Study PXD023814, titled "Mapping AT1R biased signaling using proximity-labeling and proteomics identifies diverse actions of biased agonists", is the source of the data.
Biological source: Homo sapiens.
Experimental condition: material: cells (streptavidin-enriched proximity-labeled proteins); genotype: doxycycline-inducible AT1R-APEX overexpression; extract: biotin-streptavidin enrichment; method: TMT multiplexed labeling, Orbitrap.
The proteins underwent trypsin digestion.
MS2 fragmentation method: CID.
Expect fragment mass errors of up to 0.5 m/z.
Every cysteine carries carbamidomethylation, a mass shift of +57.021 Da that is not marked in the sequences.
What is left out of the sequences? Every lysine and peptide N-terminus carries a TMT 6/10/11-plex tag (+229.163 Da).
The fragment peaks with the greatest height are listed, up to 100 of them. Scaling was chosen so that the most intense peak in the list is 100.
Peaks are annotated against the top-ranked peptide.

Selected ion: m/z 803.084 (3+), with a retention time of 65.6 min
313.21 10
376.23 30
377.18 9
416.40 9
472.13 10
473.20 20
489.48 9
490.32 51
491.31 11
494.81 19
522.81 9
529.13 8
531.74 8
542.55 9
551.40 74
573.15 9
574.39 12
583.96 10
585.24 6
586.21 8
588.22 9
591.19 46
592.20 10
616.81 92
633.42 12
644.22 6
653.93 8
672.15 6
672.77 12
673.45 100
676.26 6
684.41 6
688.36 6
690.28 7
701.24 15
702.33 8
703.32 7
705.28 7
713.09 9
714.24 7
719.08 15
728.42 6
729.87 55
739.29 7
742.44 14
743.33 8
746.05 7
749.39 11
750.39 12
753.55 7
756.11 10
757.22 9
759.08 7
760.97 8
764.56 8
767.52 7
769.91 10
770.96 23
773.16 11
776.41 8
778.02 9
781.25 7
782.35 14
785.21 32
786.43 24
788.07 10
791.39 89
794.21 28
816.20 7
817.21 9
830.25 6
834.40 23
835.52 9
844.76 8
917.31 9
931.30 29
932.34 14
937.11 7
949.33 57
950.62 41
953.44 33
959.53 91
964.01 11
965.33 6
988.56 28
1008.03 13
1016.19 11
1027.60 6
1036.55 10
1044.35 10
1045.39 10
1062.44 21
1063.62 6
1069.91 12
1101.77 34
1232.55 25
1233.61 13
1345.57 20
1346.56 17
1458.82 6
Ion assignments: y1 +K 376.23, y2 +N 490.32, y3 +T 591.19, y5 +DQ 834.40, y6 +D 949.33, y7 +L 1062.44, y7^2+ 531.74, y9^2+ +MI 653.93, y11^2+ +AL 746.05, b3 +AVE 529.13, b4 +N[Deamidated] 644.22, b5 +G 701.24, b7 +SE 917.31, b8 +A 988.56, b9^2+ +L 551.40, b10 +M 1232.55, b10^2+ 616.81, b11 +I 1345.57, b11^2+ 673.45, b12 +L 1458.82, b12^2+ 729.87, b16^2+ 959.53, y2-NH3 473.20, b5-NH3 684.41, b16-H2O^2+ 950.62, y1 13C 377.18, y2 13C 491.31, y3 13C 592.20, b5 13C 702.33, y5 13C 835.52, y7 13C 1063.62, b10 13C 1233.61, b11 13C 1346.56
Putative IDs:
1. AVEN[Deamidated]GSEALMILDDQTNK - probable, 95%
Bonds covered: 13 of 17
Source protein: Disabled homolog 2 (DAB2, P98082)
Position in protein: 188-205
Organism: Homo sapiens
Order taken from the database: A1-E3, S6-E7, D14-Q15